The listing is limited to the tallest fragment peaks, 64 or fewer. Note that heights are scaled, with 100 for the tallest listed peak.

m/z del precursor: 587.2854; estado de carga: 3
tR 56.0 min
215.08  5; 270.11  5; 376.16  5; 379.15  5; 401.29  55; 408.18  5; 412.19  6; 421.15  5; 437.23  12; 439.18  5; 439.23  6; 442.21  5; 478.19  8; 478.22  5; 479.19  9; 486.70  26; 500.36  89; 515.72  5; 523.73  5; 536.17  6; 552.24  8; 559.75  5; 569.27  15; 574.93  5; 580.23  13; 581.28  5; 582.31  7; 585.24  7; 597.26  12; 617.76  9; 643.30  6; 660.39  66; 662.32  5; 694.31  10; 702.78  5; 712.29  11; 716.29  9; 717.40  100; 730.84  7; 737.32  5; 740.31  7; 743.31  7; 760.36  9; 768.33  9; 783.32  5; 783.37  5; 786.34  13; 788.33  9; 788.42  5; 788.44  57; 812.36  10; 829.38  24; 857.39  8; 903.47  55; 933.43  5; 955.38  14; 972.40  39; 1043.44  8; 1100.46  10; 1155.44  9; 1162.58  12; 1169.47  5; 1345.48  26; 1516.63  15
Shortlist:
1) WLHC(cam)PYDAGC(cam)VLIR, probability 99%
Mass error: +0.5 ppm
Cleavages seen: 10 of 13
Measured neutral mass: 1758.834 Da
Annotation: 401.29 y3+ | 421.15 int C(cam)PY | 437.23 b3+ | 486.70 b7++ | 500.36 y4+ | 569.27 a4+ | 581.28 parent-H2O+++ | 582.31 y10++ | 597.26 b4+ | 660.39 y5+ | 662.32 y11++ | 694.31 b5+ | 717.40 y6+ | 730.84 y12++ | 788.44 y7+ | 829.38 a6+ | 857.39 b6+ | 903.47 y8+ | 972.40 b7+ | 1043.44 b8+ | 1100.46 b9+

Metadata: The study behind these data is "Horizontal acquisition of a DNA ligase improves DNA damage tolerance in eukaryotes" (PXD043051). The sample under study is from Adineta vaga. The enzyme used for digestion was trypsin. Instrument for these spectra: timsTOF Pro.